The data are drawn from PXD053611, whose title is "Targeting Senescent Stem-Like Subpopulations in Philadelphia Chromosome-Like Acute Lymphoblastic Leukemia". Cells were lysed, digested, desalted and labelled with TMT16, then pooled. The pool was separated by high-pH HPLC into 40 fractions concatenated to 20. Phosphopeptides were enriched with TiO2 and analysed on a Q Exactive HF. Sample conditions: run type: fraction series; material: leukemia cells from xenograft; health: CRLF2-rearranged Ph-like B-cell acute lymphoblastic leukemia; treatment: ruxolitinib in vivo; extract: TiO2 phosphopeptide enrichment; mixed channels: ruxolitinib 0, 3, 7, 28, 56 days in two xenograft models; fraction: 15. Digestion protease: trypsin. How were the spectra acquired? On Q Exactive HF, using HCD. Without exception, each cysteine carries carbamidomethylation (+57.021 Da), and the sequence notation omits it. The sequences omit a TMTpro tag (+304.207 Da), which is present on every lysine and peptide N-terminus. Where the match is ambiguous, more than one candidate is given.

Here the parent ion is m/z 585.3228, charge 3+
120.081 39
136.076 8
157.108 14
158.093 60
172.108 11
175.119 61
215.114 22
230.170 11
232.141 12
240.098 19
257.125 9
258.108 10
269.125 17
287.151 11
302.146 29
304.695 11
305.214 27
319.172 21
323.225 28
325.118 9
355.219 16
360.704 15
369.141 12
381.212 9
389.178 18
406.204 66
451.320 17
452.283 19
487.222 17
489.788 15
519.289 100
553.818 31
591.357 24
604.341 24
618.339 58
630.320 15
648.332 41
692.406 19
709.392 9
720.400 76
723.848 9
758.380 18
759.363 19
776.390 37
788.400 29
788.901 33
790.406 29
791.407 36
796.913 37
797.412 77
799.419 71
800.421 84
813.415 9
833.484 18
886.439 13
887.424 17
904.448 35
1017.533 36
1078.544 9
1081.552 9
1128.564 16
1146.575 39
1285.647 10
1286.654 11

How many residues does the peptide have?
12 residues long.

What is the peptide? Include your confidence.
FREIQQELSSGR
Probability correct: 0.99

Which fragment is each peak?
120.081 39 Imm-F
136.076 8 unknown
157.108 14 y1-18
158.093 60 y1-17
172.108 11 unknown
175.119 61 y1
215.114 22 y2-17
230.170 11 unknown
232.141 12 y2
240.098 19 int(QE-18)
257.125 9 int(QQ)
258.108 10 int(QE)
269.125 17 unknown
287.151 11 unknown
302.146 29 y3-17
304.695 11 b2^2
305.214 27 intact tag
319.172 21 y3
323.225 28 unknown
325.118 9 unknown
355.219 16 unknown
360.704 15 b3-17^2
369.141 12 unknown
381.212 9 unknown
389.178 18 y4-17
406.204 66 y4
451.320 17 unknown
452.283 19 b1
487.222 17 unknown
489.788 15 b5^2
519.289 100 y5
553.818 31 b6^2
591.357 24 b2-17
604.341 24 unknown
618.339 58 b7^2
630.320 15 y6-18
648.332 41 y6
692.406 19 unknown
709.392 9 b9-18^2
720.400 76 b3-17
723.848 9 unknown
758.380 18 y7-18
759.363 19 y7-17
776.390 37 y7
788.400 29 unknown
788.901 33 unknown
790.406 29 unknown
791.407 36 unknown
796.913 37 unknown
797.412 77 unknown
799.419 71 unknown
800.421 84 unknown
813.415 9 unknown
833.484 18 b4-17
886.439 13 y8-18
887.424 17 y8-17
904.448 35 y8
1017.533 36 y9
1078.544 9 unknown
1081.552 9 unknown
1128.564 16 y10-18
1146.575 39 y10
1285.647 10 y11-17
1286.654 11 y11-17 M+1

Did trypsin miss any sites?
1, located after R2.

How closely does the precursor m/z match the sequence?
Since the calculated m/z is 585.3221, the error works out to +1.3 ppm.